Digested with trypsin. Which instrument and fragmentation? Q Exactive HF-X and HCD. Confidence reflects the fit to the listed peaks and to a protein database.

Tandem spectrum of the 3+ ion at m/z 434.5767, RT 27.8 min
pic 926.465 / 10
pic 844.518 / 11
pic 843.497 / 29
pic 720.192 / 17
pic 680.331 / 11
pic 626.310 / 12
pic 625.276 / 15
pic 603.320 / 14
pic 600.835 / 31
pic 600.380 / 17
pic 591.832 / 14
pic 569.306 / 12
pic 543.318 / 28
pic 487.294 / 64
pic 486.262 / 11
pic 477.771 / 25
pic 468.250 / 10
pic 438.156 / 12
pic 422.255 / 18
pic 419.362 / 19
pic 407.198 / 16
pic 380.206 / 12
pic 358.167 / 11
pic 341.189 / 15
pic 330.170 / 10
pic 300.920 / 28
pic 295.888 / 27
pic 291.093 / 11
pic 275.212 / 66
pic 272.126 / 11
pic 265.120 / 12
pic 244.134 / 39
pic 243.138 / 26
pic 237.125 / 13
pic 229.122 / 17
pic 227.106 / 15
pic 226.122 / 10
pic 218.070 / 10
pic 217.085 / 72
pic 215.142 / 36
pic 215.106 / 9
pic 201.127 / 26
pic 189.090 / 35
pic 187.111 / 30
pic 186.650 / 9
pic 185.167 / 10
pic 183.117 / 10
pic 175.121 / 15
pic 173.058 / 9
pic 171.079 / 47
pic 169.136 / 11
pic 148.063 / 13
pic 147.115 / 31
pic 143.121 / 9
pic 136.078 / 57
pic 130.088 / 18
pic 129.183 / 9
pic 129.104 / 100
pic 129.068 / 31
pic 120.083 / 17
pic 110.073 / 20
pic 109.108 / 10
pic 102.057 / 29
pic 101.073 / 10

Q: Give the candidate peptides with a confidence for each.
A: TDLEN(+0.98)KLPDKK
Chance of being right: 0.98
Could also be: nothing close

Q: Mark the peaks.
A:
mz,ion
102.057,immonium E
129.104,y_1-H2O
130.088,y_1-NH3
147.115,y_1
187.111,y_3-NH3(2+)
189.090,a_2
217.085,b_2
275.212,y_2
330.170,b_3
341.189,internal-PDK
358.167,internal-DLE
422.255,y_7(2+)
477.771,y_8-H2O(2+)
486.262,internal-LEN(+0.98)K
487.294,y_4
543.318,y_9(2+)
569.306,b_10-H2O(2+)
591.832,y_10-H2O(2+)
600.380,y_5
600.835,y_10(2+)
843.497,y_7